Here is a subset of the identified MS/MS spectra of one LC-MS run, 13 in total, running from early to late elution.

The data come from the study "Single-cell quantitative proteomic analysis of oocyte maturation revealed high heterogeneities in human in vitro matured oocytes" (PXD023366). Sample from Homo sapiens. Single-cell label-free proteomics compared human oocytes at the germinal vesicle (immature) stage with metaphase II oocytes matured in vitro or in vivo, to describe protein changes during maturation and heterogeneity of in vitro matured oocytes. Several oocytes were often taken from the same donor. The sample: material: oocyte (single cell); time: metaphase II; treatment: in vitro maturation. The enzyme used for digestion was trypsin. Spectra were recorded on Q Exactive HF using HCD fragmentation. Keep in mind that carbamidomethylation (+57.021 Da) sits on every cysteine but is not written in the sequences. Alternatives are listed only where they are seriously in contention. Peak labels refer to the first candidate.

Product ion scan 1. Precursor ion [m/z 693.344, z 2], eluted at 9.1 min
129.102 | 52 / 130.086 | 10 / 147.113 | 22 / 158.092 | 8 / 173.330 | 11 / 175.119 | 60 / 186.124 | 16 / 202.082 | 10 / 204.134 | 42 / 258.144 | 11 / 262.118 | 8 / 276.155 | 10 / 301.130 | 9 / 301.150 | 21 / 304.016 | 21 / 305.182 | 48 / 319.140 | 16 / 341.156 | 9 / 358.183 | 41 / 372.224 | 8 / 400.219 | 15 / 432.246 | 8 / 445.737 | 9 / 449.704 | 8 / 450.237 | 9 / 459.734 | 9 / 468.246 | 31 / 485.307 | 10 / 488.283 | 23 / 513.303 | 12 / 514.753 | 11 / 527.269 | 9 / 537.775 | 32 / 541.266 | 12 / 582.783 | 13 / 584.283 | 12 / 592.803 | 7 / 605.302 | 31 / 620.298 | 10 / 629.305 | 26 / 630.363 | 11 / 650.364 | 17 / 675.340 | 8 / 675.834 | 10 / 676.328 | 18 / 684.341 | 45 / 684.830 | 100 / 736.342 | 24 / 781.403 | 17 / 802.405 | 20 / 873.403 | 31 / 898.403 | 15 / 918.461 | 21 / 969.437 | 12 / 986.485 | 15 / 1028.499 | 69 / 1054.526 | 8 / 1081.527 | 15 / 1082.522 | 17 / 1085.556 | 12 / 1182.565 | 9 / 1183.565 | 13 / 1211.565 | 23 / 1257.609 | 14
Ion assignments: 175.119: y1, 488.283: y4, 802.405: y7, 1028.499: y9, 514.753: y9^2, 592.803: y10^2, 202.082: b2, 358.183: b3, 584.283: b5, 898.403: b8, 449.704: b8^2, 969.437: b9, 1082.522: b10, 1211.565: b11, 158.092: y1-17, 400.219: y3-17, 341.156: b3-17, 1054.526: a10, 1183.565: a11, 684.341: parent-18^2, 684.830: parent-17^2
Proposed peptide: NSRPEANEALER
Assignment confidence: 99%
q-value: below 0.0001

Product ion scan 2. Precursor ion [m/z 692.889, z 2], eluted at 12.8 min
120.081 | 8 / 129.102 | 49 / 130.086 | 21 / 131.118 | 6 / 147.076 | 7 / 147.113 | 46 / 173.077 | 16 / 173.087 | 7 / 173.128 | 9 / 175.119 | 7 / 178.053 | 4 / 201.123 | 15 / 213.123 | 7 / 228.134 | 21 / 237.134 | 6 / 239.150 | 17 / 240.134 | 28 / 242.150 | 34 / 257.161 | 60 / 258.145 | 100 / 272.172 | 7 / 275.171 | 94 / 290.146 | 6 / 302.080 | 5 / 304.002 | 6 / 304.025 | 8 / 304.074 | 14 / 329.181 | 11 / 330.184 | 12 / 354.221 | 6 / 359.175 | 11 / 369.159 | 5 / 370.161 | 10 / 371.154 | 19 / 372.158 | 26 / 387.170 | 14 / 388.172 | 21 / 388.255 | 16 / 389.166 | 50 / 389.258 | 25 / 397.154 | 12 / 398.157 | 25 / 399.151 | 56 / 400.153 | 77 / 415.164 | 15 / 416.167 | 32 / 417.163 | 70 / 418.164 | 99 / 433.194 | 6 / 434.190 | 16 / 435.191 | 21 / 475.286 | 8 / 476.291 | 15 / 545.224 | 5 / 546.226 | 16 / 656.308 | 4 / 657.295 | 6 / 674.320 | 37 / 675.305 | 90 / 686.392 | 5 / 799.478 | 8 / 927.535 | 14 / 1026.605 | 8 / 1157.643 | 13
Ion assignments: 175.119: y1, 272.172: y2, 686.392: y6, 799.478: y7, 927.535: y8, 1026.605: y9, 1157.643: y10, 228.134: b2, 359.175: b3
Proposed peptide: VQMVQLQSAKPR
Assignment confidence: 90%
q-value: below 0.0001

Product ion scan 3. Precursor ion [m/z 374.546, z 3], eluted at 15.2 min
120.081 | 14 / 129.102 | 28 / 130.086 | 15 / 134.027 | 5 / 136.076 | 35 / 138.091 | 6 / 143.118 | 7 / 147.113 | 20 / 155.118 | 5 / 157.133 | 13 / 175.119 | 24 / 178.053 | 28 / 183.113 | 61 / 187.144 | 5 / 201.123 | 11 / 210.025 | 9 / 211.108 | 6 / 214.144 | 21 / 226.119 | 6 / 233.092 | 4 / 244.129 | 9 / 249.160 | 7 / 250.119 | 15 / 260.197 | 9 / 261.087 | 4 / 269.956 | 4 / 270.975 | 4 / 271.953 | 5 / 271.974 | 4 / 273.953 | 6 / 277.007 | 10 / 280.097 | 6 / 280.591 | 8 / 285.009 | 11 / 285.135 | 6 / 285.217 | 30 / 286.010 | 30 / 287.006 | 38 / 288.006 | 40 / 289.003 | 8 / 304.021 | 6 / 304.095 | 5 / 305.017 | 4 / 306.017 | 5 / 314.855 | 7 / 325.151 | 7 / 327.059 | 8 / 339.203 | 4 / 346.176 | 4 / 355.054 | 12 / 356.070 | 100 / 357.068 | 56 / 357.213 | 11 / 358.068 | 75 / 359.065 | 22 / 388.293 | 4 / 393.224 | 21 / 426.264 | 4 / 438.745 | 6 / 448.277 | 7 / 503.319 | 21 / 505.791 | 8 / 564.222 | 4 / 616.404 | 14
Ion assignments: 147.113: y1, 260.197: y2, 388.293: y3, 503.319: y4, 616.404: y5, 129.102: y1-18, 130.086: y1-17, 438.745: y7-17^2, 211.108: b2-18, 325.151: b3-18, 201.123: a2, 136.076: Y immonium
Proposed peptide: EVNYIDKIK
Assignment confidence: 90%
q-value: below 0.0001

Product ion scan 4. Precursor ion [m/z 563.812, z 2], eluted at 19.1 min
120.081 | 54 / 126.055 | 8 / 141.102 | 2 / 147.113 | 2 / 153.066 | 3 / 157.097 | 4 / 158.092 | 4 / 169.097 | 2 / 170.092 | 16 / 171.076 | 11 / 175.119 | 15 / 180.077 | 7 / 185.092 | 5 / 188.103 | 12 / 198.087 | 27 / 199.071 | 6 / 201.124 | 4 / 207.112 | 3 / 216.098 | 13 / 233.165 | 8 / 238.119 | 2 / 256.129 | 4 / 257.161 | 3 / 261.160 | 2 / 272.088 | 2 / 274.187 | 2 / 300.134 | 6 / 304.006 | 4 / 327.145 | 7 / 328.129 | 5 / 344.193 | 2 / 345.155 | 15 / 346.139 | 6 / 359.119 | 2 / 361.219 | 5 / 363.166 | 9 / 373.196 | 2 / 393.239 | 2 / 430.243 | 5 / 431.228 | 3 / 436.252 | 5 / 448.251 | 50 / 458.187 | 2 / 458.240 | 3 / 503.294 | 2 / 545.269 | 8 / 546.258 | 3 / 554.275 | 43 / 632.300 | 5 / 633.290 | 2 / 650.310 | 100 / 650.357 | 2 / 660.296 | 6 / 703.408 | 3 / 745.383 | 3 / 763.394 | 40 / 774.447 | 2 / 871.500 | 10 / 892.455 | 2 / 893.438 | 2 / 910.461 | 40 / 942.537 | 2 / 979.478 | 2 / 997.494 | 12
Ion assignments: 175.119: y1, 503.294: y4, 703.408: y6, 774.447: y7, 871.500: y8, 436.252: y8^2, 942.537: y9, 185.092: b2, 256.129: b3, 158.092: y1-17, 238.119: b3-18, 157.097: a2
Proposed peptide: SPAPASLSLQR
Assignment confidence: 90%
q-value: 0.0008
Probably mixed in: QSFLSDSSVR, charge 2, m/z 563.28; its peaks: 216.098: b2, 274.187: y2, 361.219: y3, 363.166: b3, 448.251: y4, 650.310: y6, 763.394: y7, 910.461: y8, 997.494: y9

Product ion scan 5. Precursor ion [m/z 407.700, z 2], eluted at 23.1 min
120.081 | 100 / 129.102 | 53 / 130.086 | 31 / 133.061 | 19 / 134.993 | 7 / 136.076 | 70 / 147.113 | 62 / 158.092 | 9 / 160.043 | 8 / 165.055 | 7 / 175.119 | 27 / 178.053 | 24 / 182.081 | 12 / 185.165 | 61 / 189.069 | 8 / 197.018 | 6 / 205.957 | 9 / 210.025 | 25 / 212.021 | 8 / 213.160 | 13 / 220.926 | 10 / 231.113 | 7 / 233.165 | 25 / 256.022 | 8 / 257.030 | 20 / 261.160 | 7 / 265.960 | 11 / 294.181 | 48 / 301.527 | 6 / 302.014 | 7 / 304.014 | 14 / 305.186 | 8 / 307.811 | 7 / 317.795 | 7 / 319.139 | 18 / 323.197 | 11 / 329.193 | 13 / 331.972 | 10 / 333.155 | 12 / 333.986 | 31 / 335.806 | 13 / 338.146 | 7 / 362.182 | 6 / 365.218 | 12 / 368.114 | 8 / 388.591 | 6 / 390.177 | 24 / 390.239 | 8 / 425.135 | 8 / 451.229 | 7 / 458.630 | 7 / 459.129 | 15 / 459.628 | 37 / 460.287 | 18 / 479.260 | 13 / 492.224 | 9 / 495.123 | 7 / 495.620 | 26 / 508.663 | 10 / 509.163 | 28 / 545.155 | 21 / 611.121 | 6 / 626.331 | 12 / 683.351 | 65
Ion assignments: 147.113: y1, 294.181: y2, 365.218: y3, 479.260: y4, 626.331: y5, 683.351: y6, 189.069: b2, 129.102: y1-18, 130.086: y1-17, 319.139: GFN internal, 333.155: FNA internal, 390.177: GFNA internal, 120.081: F immonium
Proposed peptide: MGFNAFK
Assignment confidence: 99%
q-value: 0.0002

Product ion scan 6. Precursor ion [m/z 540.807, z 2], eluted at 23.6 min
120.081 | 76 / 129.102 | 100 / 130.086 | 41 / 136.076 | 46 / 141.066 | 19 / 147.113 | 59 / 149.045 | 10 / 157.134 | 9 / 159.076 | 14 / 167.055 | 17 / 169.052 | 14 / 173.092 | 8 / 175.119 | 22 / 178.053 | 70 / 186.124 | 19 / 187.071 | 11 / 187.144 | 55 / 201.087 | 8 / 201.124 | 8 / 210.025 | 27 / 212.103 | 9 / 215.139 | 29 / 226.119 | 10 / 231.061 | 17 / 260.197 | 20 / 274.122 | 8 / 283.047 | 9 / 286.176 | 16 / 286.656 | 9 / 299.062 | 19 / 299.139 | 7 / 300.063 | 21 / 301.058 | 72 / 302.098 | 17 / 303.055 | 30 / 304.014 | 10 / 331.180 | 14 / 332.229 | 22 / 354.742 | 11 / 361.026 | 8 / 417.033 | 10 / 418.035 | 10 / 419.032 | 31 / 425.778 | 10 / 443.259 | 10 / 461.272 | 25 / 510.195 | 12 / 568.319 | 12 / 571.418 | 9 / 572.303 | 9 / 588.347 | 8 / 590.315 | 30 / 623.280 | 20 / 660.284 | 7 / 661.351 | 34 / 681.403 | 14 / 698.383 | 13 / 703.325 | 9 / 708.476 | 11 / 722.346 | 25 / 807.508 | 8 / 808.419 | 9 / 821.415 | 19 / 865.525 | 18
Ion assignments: 147.113: y1, 260.197: y2, 571.418: y5, 708.476: y6, 354.742: y6^2, 425.778: y8^2, 231.061: b2, 302.098: b3, 510.195: b5, 623.280: b6, 722.346: b7, 821.415: b8, 129.102: y1-18, 130.086: y1-17
Proposed peptide: DDAAHLVVLK
Assignment confidence: 99%
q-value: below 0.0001

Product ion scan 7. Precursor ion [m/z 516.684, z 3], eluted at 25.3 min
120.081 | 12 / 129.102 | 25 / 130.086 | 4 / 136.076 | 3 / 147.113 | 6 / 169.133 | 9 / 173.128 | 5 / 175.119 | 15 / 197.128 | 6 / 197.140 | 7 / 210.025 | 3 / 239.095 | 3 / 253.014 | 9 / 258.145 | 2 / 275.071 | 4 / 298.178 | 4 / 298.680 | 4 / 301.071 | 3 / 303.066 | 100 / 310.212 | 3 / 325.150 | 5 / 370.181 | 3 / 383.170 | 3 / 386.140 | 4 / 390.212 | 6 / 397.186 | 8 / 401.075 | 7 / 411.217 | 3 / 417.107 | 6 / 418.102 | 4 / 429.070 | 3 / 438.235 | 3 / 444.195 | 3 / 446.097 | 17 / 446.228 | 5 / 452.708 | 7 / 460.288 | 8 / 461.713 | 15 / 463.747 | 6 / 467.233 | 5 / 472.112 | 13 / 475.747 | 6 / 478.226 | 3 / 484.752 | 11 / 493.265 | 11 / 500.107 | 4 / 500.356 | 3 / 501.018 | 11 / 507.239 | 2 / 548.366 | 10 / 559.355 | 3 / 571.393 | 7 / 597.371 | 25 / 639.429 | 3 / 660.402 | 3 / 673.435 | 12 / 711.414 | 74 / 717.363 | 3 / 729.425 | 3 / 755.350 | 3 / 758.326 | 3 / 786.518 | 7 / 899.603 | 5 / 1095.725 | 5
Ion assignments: 175.119: y1, 673.435: y6, 786.518: y7, 899.603: y8, 1095.725: y10, 548.366: y10^2, 129.102: b2^2
Proposed peptide: KKPVPVLLGSLLKR
Assignment confidence: 90%
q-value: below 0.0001

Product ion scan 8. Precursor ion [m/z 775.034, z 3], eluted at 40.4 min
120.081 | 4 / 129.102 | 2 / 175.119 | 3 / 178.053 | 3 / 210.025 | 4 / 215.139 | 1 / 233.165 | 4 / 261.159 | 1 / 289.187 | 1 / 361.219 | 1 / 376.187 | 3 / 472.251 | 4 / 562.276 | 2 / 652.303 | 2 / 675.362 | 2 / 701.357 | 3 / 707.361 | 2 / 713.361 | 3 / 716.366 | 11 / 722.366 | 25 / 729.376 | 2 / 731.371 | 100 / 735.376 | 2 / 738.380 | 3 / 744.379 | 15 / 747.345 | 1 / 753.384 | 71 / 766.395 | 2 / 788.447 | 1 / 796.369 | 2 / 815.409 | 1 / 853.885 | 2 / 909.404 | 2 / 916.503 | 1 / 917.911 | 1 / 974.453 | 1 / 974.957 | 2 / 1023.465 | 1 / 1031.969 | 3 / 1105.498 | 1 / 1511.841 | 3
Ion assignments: 289.187: y3, 796.369: y13^2, 853.885: y14^2, 917.911: y15^2, 974.453: y16^2, 1031.969: y17^2, 1105.498: y18^2, 261.159: b2, 376.187: b3, 129.102: y1-18, 909.404: y15-17^2, 1023.465: y17-17^2, 233.165: a2, 120.081: F immonium, 974.957: y16^2 isotope
Proposed peptide: IFDLQDWTQEDERDKDAAK
Assignment confidence: 90%
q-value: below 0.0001
Probably mixed in: IEDAGM(ox)QLLCGGLR, charge 2, m/z 774.88; its peaks: 175.119: y1, 562.276: y5, 675.362: y6, 788.447: y7, 916.503: y8

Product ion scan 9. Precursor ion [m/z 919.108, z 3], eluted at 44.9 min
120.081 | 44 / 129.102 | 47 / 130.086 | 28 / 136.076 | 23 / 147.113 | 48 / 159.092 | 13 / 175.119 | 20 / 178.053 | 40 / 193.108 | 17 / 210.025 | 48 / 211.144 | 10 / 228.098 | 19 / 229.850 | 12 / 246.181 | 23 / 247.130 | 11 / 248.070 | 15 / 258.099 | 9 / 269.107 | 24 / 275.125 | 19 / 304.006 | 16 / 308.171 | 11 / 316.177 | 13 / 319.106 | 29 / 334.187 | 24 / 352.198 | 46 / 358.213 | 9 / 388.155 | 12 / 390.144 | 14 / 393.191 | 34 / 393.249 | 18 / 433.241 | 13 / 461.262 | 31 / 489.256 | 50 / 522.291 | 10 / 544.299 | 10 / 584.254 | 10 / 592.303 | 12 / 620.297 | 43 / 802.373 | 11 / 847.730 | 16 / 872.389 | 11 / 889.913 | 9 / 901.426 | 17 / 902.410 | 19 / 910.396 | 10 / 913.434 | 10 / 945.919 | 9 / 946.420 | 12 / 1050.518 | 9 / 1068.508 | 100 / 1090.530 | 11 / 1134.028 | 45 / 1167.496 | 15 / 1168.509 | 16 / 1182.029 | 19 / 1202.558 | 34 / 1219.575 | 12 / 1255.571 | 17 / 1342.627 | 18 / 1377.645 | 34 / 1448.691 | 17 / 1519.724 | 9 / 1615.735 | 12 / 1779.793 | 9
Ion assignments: 147.113: y1, 246.181: y2, 393.249: y3, 522.291: y4, 1050.518: y8, 1342.627: y10, 1615.735: y12, 889.913: y13^2, 1068.508: y16^2, 1134.028: y17^2, 1202.558: y18^2, 847.730: y19^3, 352.198: b3, 489.256: b4, 620.297: b5, 1182.029: b18^2, 1255.571: b19^2, 129.102: y1-18, 130.086: y1-17, 334.187: b3-18, 461.262: a4, 592.303: a5, 913.434: parent-17^3, 211.144: PL internal, 247.130: HH-28 internal, 269.107: HM internal, 275.125: HH internal, 358.213: PLF internal, 584.254: LFYC internal, 120.081: F immonium, 136.076: Y immonium
Proposed peptide: LTHHMPLFYCLYENREEEFVK
Assignment confidence: 99%
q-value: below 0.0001

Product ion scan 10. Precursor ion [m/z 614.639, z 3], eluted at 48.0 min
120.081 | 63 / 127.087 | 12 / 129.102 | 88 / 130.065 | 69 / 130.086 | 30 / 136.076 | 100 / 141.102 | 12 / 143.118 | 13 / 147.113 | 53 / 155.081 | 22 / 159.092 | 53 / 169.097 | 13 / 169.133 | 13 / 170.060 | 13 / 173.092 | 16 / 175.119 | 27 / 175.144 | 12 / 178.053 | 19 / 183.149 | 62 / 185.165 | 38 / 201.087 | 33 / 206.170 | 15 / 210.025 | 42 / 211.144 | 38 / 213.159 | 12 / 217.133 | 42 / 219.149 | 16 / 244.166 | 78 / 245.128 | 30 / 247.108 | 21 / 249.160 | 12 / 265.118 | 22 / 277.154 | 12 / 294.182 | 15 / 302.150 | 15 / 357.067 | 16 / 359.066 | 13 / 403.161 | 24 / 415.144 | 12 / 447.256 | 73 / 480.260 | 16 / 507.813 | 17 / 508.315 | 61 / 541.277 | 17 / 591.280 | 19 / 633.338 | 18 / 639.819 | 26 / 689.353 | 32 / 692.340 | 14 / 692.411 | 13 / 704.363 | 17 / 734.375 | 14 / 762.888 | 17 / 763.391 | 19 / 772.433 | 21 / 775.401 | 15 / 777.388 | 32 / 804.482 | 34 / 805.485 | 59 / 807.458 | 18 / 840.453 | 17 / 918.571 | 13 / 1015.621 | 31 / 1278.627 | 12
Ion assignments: 147.113: y1, 1278.627: y11, 639.819: y11^2, 689.353: y12^2, 762.888: y13^2, 541.277: y14^3, 129.102: y1-18, 130.086: y1-17, 120.081: F immonium, 136.076: Y immonium, 763.391: y13^2 isotope
Proposed peptide: YGPFVADFADKLNEQK
Assignment confidence: 90%
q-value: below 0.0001

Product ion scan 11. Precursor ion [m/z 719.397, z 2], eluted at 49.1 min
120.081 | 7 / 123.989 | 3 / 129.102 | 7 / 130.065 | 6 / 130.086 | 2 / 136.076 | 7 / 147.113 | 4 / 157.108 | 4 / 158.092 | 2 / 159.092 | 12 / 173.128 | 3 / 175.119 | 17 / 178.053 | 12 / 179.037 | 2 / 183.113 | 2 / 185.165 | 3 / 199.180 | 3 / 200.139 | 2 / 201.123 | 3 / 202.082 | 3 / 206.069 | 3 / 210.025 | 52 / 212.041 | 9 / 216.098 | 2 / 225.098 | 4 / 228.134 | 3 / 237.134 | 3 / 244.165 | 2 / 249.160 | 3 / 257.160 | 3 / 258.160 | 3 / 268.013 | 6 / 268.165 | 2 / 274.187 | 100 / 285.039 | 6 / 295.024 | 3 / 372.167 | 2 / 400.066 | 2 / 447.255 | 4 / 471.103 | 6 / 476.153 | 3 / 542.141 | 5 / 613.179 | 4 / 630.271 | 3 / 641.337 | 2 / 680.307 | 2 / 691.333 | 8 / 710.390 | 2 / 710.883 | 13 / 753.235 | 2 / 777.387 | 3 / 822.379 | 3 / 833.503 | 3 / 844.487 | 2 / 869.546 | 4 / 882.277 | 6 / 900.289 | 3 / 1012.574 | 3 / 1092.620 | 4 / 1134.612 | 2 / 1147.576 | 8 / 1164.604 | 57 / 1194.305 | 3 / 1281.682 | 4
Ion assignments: 175.119: y1, 274.187: y2, 1134.612: y10, 1281.682: y11, 833.503: b7, 1164.604: b10, 157.108: y1-18, 158.092: y1-17, 257.160: y2-17, 1147.576: b10-17, 710.390: parent-18^2, 710.883: parent-17^2, 120.081: F immonium
Proposed peptide: RFLFGLVSEDVR
Assignment confidence: 90%
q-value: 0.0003

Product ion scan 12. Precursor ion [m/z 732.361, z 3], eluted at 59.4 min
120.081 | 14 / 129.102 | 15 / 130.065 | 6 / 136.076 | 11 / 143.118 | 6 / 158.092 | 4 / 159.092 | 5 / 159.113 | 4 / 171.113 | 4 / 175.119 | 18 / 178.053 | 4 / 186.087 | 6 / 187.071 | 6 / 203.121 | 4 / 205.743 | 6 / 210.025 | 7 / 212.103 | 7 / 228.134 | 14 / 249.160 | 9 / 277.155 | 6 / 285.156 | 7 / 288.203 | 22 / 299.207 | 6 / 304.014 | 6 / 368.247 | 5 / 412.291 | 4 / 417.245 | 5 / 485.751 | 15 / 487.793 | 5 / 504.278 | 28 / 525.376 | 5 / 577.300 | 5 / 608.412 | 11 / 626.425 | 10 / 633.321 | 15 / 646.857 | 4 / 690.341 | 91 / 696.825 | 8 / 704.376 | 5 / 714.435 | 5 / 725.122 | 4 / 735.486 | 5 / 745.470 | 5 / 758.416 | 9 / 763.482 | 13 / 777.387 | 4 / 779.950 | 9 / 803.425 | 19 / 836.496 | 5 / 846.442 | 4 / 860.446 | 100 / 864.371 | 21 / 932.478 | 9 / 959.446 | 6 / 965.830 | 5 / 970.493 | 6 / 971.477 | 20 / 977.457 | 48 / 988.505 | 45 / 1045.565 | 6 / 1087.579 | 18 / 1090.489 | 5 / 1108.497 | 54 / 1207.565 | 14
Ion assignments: 175.119: y1, 288.203: y2, 417.245: y3, 504.278: y4, 633.321: y5, 690.341: y6, 803.425: y7, 860.446: y8, 988.505: y9, 1087.579: y10, 577.300: b5, 864.371: b8, 977.457: b9, 1108.497: b10, 1207.565: b11, 696.825: b13^2, 158.092: y1-17, 970.493: y9-18, 971.477: y9-17, 485.751: y9-18^2, 959.446: b9-18, 1090.489: b10-18, 143.118: GL-28 internal, 171.113: GL internal, 186.087: QG internal, 187.071: GE internal, 228.134: VQ internal, 285.156: VQG internal, 120.081: F immonium
Proposed peptide: KSVFDGDDLMVQGLGESELR
Assignment confidence: 99%
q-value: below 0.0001

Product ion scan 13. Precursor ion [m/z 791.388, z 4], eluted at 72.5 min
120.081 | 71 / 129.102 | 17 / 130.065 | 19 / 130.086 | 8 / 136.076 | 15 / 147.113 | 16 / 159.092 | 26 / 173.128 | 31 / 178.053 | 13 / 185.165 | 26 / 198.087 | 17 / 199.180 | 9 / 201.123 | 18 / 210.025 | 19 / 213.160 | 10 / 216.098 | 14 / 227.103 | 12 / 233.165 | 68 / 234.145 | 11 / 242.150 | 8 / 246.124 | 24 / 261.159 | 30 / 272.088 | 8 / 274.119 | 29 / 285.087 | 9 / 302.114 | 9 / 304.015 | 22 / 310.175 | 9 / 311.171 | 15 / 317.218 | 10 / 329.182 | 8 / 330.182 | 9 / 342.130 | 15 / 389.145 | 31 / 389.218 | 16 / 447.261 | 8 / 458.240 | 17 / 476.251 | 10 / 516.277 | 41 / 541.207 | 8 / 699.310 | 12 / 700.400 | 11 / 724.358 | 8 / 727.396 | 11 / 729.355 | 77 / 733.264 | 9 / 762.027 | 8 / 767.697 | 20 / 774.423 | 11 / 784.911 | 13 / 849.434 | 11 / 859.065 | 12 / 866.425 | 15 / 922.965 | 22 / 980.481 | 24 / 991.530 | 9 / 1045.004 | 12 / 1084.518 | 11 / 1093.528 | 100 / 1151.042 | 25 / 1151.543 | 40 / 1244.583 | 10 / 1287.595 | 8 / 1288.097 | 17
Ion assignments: 147.113: y1, 234.145: y2, 516.277: y5, 700.400: y7, 727.396: y13^2, 784.911: y14^2, 849.434: y15^2, 922.965: y16^2, 980.481: y17^2, 1045.004: y18^2, 1093.528: y19^2, 729.355: y19^3, 1151.042: y20^2, 767.697: y20^3, 1287.595: y22^2, 261.159: b2, 389.218: b3, 476.251: b4, 129.102: y1-18, 130.086: y1-17, 1084.518: y19-18^2, 458.240: b4-18, 233.165: a2, 173.128: SI-28 internal, 198.087: QS-18 internal, 201.123: SI internal, 216.098: QS internal, 227.103: PE internal, 242.150: LQ internal, 246.124: SW-28 internal, 274.119: SW internal, 302.114: WD internal, 311.171: LQS-18 internal, 329.182: LQS internal, 342.130: DPE internal, 389.145: SWD internal, 733.264: PEDFED internal, 120.081: F immonium, 159.092: W immonium, 1151.543: y20^2 isotope, 1288.097: y22^2 isotope
Proposed peptide: FLQSISWDPEDFEDAWKRPDALPGQSK
Assignment confidence: 99%
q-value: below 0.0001